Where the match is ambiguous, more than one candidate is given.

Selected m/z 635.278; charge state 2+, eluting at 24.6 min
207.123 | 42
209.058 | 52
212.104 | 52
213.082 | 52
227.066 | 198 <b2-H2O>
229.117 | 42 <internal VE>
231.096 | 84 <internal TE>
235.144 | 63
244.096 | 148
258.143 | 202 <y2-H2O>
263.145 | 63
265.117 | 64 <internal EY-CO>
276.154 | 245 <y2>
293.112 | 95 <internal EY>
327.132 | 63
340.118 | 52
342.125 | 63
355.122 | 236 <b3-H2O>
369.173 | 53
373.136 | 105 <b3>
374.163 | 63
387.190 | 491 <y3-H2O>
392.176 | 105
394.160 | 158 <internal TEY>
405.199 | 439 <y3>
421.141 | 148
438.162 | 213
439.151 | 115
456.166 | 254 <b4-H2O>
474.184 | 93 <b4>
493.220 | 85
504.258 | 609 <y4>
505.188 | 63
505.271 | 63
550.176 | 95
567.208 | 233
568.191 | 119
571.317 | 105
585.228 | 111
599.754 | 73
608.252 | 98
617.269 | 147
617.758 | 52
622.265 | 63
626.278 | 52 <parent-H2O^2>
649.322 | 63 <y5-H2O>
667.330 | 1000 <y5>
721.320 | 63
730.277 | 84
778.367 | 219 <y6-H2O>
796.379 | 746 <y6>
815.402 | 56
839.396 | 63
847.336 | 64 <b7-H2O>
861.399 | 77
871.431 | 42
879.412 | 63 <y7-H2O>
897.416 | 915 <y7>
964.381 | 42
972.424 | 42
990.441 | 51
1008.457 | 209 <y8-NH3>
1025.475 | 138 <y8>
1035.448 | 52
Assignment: EDQTEYVEEK [secure]
Modified residues: none
Theoretical neutral mass: 1268.5408 Da
Cleavages seen: 7 of 9
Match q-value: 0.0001
Measured neutral mass: 1268.541 Da

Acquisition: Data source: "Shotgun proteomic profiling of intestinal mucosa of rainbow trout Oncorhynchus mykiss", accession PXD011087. Sample origin: Oncorhynchus mykiss. The sample: material: posterior intestinal mucosa; treatment: mock exposure (sterile tryptic soya broth); time: 3 days post exposure; extract: FASP tryptic digest. The peptides result from digestion with trypsin. Mass spectrometer: TripleTOF 5600.